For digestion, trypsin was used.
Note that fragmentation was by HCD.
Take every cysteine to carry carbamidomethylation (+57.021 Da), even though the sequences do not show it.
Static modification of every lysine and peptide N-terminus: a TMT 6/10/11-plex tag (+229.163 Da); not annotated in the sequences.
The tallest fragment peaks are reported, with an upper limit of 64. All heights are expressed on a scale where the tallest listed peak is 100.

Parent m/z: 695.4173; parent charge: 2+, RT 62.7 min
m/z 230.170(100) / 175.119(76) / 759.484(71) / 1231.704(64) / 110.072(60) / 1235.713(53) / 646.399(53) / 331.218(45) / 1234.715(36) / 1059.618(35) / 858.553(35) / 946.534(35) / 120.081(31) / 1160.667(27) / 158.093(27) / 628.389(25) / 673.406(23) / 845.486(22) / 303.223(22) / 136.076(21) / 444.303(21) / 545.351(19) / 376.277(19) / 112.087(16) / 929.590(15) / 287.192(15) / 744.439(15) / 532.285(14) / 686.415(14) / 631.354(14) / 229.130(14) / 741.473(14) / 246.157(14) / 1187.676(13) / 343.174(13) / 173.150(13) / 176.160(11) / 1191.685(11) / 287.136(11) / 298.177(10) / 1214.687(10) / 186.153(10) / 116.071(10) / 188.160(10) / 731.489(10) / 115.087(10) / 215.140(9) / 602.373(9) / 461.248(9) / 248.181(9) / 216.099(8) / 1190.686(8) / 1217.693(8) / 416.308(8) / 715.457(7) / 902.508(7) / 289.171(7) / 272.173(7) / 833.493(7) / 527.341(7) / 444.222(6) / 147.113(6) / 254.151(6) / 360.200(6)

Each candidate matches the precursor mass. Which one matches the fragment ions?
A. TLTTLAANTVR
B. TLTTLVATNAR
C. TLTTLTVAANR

Answer: B

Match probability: 99%
Marked peaks: imm(R-NH3) (112.087), y1-NH3 (158.093), y1 (175.119), LT internal (215.140), TN internal (216.099), y2-NH3 (229.130), intact tag (230.170), y2 (246.157), ATN internal (287.136), a1 (303.223), b1 (331.218), y3-NH3 (343.174), y3 (360.200), a2 (416.308), y4-NH3 (444.222), b2 (444.303), y4 (461.248), b3-H2O (527.341), y5 (532.285), b3 (545.351), b4-H2O (628.389), y6 (631.354), b4 (646.399), precursor-H2O++ (686.415), a5 (731.489), b5-H2O (741.473), y7 (744.439), b5 (759.484), y8 (845.486), b6 (858.553), b7 (929.590), y9 (946.534), y10 (1059.618)